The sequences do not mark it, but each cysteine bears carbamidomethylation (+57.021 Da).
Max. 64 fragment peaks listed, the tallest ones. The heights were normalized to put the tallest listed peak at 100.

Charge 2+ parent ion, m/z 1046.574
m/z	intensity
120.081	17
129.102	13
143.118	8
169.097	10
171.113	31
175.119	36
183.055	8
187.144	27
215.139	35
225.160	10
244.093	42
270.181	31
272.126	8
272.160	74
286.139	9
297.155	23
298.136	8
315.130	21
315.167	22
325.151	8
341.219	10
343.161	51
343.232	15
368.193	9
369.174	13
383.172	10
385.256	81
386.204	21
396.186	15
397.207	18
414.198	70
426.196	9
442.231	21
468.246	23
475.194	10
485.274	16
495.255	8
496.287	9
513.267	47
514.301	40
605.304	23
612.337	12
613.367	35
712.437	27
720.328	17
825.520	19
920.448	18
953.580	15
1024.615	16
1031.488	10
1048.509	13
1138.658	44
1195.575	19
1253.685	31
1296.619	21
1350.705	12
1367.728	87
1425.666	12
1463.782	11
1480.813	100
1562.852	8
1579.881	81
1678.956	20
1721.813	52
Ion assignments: 143.118 [internal VA-CO], 171.113 [internal VA], 175.119 [y1], 244.093 [b3], 270.181 [internal VAV], 272.126 [internal GDV], 286.139 [internal DVA], 315.167 [a4], 325.151 [b4-H2O], 341.219 [internal QLV], 343.161 [b4], 385.256 [y3], 386.204 [a5], 396.186 [b5-H2O], 414.198 [b5], 442.231 [internal VLND], 485.274 [a6], 495.255 [b6-H2O], 496.287 [y4-H2O], 513.267 [b6], 514.301 [y4], 612.337 [b7], 613.367 [y5], 712.437 [y6], 825.520 [y7], 953.580 [y8], 1024.615 [y9], 1138.658 [y10], 1253.685 [y11], 1350.705 [y12-NH3], 1367.728 [y12], 1463.782 [y13-NH3], 1480.813 [y13], 1562.852 [y14-NH3], 1579.881 [y14], 1678.956 [y15]
First choice: AGDVAVVLNDNAQLVVEPLR [99%]
Matched intensity: 67%
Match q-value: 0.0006
Observed mass: 2091.133 Da

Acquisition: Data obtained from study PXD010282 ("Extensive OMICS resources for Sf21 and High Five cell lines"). Species in the dataset: Spodoptera frugiperda and Trichoplusia ni. Recorded for this sample: strain: Sf21; material: cells; extract: tryptic peptides, high pH reversed-phase prefractionated; method: MaxQuant Andromeda peak list, HCD FTMS. Digested with trypsin. These are deconvoluted peaks, so an ion of higher charge, the precursor included, can appear at its 1+ m/z.